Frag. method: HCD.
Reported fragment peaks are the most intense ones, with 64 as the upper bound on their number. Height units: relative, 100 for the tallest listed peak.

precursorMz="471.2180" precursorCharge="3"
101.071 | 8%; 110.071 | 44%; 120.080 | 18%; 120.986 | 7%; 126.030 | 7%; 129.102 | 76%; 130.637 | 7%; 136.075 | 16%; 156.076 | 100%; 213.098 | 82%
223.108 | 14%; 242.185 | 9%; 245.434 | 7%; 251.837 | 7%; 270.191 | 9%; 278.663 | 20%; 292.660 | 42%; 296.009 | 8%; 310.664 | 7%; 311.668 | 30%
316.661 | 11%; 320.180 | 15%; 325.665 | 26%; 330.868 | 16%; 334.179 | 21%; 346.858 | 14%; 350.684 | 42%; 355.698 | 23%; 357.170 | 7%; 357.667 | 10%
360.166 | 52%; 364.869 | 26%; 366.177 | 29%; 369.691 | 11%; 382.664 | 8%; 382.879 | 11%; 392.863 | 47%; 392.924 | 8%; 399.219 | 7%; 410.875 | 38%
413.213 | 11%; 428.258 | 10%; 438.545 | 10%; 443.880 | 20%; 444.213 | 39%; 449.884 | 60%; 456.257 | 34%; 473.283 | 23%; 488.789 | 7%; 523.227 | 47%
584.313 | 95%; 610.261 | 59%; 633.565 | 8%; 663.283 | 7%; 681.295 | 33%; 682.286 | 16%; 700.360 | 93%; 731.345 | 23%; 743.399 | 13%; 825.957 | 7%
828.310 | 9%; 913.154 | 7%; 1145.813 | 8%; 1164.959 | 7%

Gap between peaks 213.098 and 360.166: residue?
The two peaks differ by 147.068; this matches phenylalanine (F), residue mass 147.068.

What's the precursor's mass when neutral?
Multiplying (m/z − 1.00728) by 3 gives a neutral mass of 1410.632 Da.

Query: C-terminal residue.
The residue is histidine (H).

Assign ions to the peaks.
156.076 y1 | 213.098 y2 | 360.166 y3 | 523.227 y4 | 610.261 y5 | 681.295 y6 | 270.191 b2 | 456.257 b4 | 584.313 b5 | 292.660 b5²⁺ | 731.345 b6 | 366.177 b6²⁺ | 663.283 y6-H2O | 357.170 b6-H2O²⁺ | 357.667 b6-NH3²⁺ | 428.258 a4 | 449.884 precursor-CH4SO³⁺ | 101.071 immonium Q | 110.071 immonium H | 120.080 immonium F | 136.075 immonium Y

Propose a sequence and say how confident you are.
LRGEQM(ox)ASYFGH
P(correct): 99%
Next best: none